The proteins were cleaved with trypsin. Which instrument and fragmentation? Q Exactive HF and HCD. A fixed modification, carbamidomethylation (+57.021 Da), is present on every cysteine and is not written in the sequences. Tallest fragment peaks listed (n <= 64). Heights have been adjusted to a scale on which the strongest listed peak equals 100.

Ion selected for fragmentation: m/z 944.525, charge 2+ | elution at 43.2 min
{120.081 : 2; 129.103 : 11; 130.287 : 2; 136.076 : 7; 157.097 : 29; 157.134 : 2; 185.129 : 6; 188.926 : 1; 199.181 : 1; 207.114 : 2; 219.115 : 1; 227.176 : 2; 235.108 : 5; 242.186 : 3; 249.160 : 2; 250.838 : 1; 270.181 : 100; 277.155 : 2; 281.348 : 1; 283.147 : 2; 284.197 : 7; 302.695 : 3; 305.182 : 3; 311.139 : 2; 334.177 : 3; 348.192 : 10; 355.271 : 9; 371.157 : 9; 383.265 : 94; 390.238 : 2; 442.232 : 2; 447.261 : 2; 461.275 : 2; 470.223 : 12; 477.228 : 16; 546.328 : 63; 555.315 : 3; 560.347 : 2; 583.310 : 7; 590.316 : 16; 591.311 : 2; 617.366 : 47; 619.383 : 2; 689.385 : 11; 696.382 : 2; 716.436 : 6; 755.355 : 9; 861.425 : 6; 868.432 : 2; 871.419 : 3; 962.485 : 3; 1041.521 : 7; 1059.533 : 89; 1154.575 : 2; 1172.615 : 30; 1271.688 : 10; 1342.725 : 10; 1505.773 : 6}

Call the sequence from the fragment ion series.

The precursor m/z of 944.525 at charge 2+ translates to a neutral mass of 1887.035 Da.

The y-ion series, read from the C-terminus, with a start of 19.018 (water plus a proton):
y? 305.182: +286.164 = an open gap
y? 477.228: +172.046 = perhaps D + G (order unknown)
y? 590.316: +113.088 = L/I
y? 689.385: +99.069 = V
y? 861.425: +172.040 = perhaps D + G (order unknown)
y? 962.485: +101.060 = T
y? 1059.533: +97.048 = P
y? 1172.615: +113.082 = L/I
y? 1271.688: +99.073 = V
y? 1342.725: +71.037 = A
y? 1505.773: +163.048 = Y
End of the y ladder to MH+: 382.27 = an open gap

The b series goes from the N-terminus, and its starting value is a proton (1.007):
b? 157.097: +156.090 = perhaps R, or G + V (order unknown)
b? 270.181: +113.084 = L/I
b? 383.265: +113.084 = L/I
b? 546.328: +163.063 = Y
b? 617.366: +71.038 = A
b? 716.436: +99.070 = V

Putting the steps together: [156.090 Da]LLYAVLPT[172.040 Da]VL[172.046 Da][286.164 Da]. This is not a full sequence. I and L are not distinguished.

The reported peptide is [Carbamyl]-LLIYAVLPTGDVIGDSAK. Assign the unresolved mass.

156.090 Da is [Carbamyl]-L, whose residues add up to 156.090.
172.040 Da is GD, whose residues add up to 172.048.
172.046 Da is GD, whose residues add up to 172.048.
286.164 Da is SAK, whose residues add up to 286.164.
Calculated mass 1887.035 Da; observed 1887.035 Da.

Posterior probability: 0.90
Assigned peaks: 129.103 is a1; 136.076 is imm Y; 157.097 is b1; 199.181 is LI-CO internal; 207.114 is YA-CO internal; 227.176 is LI internal; 235.108 is YA internal; 242.186 is a2; 249.160 is IY-CO internal; 270.181 is b2; 277.155 is IY internal; 284.197 is AVL internal; 305.182 is y3; 334.177 is YAV internal; 348.192 is IYA internal; 355.271 is a3; 371.157 is PTGD internal; 383.265 is b3; 390.238 is LIY internal; 447.261 is IYAV internal; 461.275 is LIYA internal; 470.223 is PTGDV internal; 477.228 is y5; 546.328 is b4; 583.310 is PTGDVI internal; 590.316 is y6; 617.366 is b5; 689.385 is y7; 716.436 is b6; 861.425 is y9; 962.485 is y10; 1041.521 is y11-H2O; 1059.533 is y11; 1172.615 is y12; 1271.688 is y13; 1342.725 is y14; 1505.773 is y15